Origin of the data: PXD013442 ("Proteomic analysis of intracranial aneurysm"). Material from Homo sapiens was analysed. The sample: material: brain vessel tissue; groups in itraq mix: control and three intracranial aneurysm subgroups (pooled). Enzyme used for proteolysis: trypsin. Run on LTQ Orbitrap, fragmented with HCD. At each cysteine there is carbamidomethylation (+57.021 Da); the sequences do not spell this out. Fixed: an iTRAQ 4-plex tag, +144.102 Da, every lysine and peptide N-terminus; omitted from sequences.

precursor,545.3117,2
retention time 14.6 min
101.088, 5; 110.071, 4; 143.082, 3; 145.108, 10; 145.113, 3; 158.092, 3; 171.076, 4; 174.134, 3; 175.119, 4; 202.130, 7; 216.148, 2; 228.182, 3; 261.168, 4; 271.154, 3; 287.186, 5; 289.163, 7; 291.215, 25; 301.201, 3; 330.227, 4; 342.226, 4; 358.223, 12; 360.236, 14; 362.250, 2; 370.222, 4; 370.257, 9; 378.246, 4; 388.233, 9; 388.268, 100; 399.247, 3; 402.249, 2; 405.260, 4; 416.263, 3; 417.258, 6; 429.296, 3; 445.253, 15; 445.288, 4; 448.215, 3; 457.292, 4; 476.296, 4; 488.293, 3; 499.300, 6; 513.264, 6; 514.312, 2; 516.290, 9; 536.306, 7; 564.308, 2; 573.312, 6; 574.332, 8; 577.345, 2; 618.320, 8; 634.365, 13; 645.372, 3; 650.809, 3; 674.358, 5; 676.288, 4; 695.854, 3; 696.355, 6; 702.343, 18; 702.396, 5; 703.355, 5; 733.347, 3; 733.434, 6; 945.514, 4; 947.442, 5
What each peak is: 291.215 (y1); 388.268 (y2); 574.332 (y4); 645.372 (y5); 702.396 (y6); 202.130 (b1); 289.163 (b2); 388.233 (b3); 445.253 (b4); 516.290 (b5); 573.312 (b6); 370.257 (y2-H2O); 499.300 (y3-H2O); 271.154 (b2-H2O); 370.222 (b3-H2O); 174.134 (a1); 261.168 (a2); 360.236 (a3); 417.258 (a4); 488.293 (a5); 536.306 (p-H2O^2+); 145.108 (whole tag)
Top candidate: GSVGAGEPK, confident
PTMs: only the fixed ones
Elemental formula: C41[13C]6H80N12[15N]2O15
Calculated monoisotopic mass: 1088.6070 Da
Mass error: +1.7 ppm
Matched intensity: 58%
Backbone bonds with an ion: 8 of 8
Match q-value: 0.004
Source protein: Transthyretin (TTR, O46375)
Position in protein: 21-29
Neutral mass: 1088.609 Da
Peptide ends: one end was not made by the enzyme
Order not fixed by the main ion series: none